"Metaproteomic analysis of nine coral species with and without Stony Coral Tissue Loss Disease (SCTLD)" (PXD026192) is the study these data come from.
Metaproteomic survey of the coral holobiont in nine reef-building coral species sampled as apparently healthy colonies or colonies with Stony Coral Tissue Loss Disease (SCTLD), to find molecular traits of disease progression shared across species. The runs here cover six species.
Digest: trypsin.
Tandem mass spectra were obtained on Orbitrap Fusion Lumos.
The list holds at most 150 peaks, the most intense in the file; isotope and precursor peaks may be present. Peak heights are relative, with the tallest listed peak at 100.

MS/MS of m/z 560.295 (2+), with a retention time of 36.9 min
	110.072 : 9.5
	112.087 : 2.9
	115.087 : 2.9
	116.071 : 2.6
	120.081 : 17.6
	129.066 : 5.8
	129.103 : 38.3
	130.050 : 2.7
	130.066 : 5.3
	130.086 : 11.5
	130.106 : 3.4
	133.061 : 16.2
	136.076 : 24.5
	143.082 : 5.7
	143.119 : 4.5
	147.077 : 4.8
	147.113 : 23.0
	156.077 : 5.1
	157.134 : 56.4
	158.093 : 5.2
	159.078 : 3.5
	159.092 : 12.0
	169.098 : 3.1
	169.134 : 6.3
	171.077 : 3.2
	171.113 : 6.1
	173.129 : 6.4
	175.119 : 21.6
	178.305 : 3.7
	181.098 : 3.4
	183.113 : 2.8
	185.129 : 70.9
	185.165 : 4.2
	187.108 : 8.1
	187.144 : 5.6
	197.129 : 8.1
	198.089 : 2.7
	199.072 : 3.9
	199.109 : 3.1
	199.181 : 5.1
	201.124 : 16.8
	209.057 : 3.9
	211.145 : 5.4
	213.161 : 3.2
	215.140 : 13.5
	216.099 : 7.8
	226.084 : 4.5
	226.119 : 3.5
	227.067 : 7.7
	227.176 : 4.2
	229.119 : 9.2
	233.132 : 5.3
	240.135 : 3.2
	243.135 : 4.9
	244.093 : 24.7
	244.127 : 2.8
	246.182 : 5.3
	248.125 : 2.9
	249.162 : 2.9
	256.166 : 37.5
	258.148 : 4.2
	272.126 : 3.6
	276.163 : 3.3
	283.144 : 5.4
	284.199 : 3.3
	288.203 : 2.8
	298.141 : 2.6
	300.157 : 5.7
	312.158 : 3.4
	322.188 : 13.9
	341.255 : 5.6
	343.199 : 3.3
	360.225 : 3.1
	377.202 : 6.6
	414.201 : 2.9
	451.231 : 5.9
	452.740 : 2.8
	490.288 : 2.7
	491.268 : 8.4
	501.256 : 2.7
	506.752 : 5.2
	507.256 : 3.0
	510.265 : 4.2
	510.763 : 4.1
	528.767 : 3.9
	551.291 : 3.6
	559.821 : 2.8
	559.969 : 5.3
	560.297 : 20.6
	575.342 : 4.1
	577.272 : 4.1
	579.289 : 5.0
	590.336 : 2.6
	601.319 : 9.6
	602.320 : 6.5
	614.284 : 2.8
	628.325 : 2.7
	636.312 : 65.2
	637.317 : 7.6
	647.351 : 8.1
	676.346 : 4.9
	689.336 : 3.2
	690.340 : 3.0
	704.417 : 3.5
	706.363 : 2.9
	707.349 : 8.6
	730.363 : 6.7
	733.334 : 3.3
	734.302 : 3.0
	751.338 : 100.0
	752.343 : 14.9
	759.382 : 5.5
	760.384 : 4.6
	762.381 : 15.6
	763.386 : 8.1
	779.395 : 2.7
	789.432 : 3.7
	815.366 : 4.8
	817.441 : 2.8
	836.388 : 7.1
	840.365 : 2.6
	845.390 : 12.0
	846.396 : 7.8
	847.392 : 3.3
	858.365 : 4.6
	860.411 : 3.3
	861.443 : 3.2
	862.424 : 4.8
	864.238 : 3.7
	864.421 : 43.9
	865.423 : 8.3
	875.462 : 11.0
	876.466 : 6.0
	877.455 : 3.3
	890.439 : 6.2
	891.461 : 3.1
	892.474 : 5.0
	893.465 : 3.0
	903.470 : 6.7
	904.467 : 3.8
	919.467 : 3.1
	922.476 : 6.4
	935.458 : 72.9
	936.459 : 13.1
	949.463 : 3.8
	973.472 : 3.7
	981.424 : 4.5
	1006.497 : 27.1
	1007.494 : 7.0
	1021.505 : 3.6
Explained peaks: Imm-R-NH3 at 112.087; internal-AA-CO at 115.087; Imm-F at 120.081; internal-AA at 143.082; a2 at 157.134; y1-NH3 at 158.093; y1 at 175.119; b2 at 185.129; internal-ID-CO at 201.124; internal-ID at 229.119; b3 at 256.166; internal-AID at 300.157; y2 at 322.188; internal-IDGQ at 414.201; y3 at 451.231; precursor-H2O 2+ at 551.291; precursor 2+ at 560.297; y4 at 579.289; y5 at 636.312; y5 iso1 at 637.317; y6-H2O at 733.334; y6 at 751.338; y6 iso1 at 752.343; y7 at 864.421; y7 iso1 at 865.423; y8 at 935.458; y8 iso1 at 936.459; y9 at 1006.497; y9 iso1 at 1007.494
Ranked matches: {"LAAIDGQEFR": "confident, 99%"}
Modifications: none | Formula: C49H78N14O16 | Theoretical neutral mass: 1118.5720 Da | Neutral mass: 1118.575 Da | Order not shown by the fragments: none